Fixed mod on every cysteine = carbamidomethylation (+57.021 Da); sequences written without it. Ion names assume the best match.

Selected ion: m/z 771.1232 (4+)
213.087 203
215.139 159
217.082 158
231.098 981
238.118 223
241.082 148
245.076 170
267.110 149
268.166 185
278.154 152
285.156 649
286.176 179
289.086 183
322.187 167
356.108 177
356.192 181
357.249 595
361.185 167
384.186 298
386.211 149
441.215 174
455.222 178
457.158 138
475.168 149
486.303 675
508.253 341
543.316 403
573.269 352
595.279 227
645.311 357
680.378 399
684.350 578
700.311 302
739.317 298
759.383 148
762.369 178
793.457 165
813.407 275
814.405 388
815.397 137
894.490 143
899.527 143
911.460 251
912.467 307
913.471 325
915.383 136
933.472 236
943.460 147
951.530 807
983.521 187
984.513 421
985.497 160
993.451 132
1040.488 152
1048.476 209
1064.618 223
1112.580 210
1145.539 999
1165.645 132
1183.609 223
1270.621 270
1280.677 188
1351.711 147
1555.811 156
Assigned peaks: 357.249: y3 +PIK | 543.316: y5 +GE | 680.378: y6 +H | 793.457: y7 +L | 894.490: y8 +T | 951.530: y9 +G | 1064.618: y10 +L | 1165.645: y11 +T | 1280.677: y12 +D | 1351.711: y13 +A | 1555.811: y15 +GF | 911.460: y17²⁺ +HE | 1040.488: y19²⁺ +EE | 286.176: b3 +AIT | 268.166: b3-H2O | 475.168: int. TEED
Best match: AITEEDETLEEHEGFADTLGTLHGEPIK 99%
Modifications: none; Precursor mass error: +5.7 ppm; Share of listed intensity explained: 25%; Cleavages seen: 14 of 27; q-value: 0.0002; Species: Caenorhabditis elegans

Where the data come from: Species in the dataset: Caenorhabditis elegans and Homo sapiens. Enzyme: trypsin. The mass spectrometer used was Q Exactive HF, with HCD as the fragmentation method.